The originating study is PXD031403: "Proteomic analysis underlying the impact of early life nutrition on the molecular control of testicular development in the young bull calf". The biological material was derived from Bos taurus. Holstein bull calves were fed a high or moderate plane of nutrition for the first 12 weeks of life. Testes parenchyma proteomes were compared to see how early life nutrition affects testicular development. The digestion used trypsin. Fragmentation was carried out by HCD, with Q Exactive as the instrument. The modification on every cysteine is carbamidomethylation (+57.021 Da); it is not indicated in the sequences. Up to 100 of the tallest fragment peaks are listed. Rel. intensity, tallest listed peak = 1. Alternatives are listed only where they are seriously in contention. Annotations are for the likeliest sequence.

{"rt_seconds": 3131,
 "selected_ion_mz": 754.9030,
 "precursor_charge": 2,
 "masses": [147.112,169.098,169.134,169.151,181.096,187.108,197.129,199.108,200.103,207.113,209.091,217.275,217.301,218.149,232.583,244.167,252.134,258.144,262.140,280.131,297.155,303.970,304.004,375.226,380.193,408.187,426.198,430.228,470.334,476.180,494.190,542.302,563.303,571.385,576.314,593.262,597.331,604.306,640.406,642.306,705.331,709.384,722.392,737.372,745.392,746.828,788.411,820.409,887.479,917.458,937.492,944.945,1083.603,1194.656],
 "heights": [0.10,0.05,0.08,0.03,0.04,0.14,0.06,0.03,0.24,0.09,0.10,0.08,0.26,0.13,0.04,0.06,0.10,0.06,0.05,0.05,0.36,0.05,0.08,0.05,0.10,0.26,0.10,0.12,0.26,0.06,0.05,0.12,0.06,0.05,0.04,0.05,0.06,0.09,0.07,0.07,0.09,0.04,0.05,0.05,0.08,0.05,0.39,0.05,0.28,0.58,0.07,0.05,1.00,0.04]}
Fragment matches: 147.112 y1, 262.140 y2, 375.226 y3, 788.411 y7, 887.479 y8, 1083.603 y10, 542.302 y10++, 426.198 b4, 597.331 y11-H2O++, 209.091 b2-H2O, 280.131 b3-H2O, 408.187 b4-H2O, 604.306 b6-H2O, 199.108 a2, 169.098 internal PA, 169.134 internal PV-CO, 197.129 internal PV, 200.103 internal AQ, 297.155 internal PAQ
Best match: EPAQPVVGEQVLDK - good
Elemental formula: C66H109N17O23; Calculated monoisotopic mass: 1507.7882 Da; Precursor error: +2.1 ppm